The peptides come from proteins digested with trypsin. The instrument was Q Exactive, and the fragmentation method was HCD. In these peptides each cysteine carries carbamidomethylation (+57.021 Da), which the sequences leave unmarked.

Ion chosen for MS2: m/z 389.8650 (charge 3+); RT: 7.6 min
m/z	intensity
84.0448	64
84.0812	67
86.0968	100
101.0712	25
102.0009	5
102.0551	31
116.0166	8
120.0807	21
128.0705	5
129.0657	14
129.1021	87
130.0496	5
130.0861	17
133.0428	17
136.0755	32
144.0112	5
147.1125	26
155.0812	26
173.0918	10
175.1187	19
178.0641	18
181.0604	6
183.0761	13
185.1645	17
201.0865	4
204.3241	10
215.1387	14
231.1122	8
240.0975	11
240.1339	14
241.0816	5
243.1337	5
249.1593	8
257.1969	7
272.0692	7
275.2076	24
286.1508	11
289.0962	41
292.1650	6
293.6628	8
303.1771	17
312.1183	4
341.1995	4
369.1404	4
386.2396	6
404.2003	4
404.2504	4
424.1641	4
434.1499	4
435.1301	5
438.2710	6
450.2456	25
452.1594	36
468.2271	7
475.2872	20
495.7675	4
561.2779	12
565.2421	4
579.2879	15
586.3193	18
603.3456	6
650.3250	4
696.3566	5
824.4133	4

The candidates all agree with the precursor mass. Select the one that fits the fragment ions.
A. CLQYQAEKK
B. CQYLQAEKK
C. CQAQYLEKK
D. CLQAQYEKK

Answer: B (CQYLQAEKK). The counts of b and y ions that match are 6 for A, 8 for B, 4 for C and 3 for D.

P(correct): 99%
Ion assignments: 86.0968: Imm-L/I, 129.1021: y1-H2O, 84.0812: Imm-K-NH3, 84.0448: Imm-E-H2O, 289.0962: b2, 452.1594: b3, 136.0755: Imm-Y, 102.0551: Imm-E, 147.1125: y1, 101.0712: Imm-Q, 275.2076: y2, 475.2872: y4, 586.3193: y5-NH3, 133.0428: a1, 130.0861: y1-NH3, 293.6628: y5-NH3(2+), 272.0692: b2-NH3, 257.1969: y2-H2O, 386.2396: y3-H2O, 603.3456: y5, 435.1301: b3-NH3, 565.2421: b4, 495.7675: y8-NH3(2+), 404.2504: y3, 434.1499: b3-H2O, 424.1641: a3